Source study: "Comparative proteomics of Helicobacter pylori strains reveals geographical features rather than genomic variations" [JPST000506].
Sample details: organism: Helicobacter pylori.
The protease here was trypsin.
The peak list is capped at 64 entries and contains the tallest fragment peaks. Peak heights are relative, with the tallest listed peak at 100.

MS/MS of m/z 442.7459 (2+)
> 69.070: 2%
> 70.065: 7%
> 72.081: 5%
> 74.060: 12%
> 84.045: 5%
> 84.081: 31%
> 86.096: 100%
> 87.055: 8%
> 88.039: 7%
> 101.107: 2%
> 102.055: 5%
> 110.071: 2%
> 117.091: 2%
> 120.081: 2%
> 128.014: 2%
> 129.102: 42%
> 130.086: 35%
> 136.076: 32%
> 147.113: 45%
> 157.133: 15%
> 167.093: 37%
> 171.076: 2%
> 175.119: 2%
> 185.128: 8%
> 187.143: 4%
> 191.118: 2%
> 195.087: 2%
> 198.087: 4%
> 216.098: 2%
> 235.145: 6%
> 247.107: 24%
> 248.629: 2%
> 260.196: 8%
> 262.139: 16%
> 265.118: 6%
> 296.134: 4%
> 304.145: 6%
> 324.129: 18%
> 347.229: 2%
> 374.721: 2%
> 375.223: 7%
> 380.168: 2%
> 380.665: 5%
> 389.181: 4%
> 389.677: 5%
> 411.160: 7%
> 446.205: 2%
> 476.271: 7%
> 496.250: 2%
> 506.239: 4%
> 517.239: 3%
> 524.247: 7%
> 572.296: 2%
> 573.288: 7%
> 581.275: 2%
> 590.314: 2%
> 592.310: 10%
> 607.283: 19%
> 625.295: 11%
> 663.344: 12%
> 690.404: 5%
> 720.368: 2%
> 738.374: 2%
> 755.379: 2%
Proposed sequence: (cam)-HESITLK
Match probability: 50%
Alternatives: H(cam)ESITLK 40%
These differ only in where the modification sits.
Measured neutral mass: 883.477 Da
Annotated peaks (best match): 147.113 -> y1 | 260.196 -> y2 | 690.404 -> y6 | 195.087 -> b1 | 324.129 -> b2 | 411.160 -> b3 | 524.247 -> b4 | 625.295 -> b5 | 738.374 -> b6 | 129.102 -> y1-H2O | 130.086 -> y1-NH3 | 506.239 -> b4-H2O | 607.283 -> b5-H2O | 304.145 -> b5-H2O²⁺ | 720.368 -> b6-H2O | 167.093 -> a1 | 296.134 -> a2 | 496.250 -> a4 | 74.060 -> immonium T | 84.045 -> immonium E-H2O | 84.081 -> immonium K-NH3 | 86.096 -> immonium L/I | 101.107 -> immonium K | 102.055 -> immonium E | 110.071 -> immonium H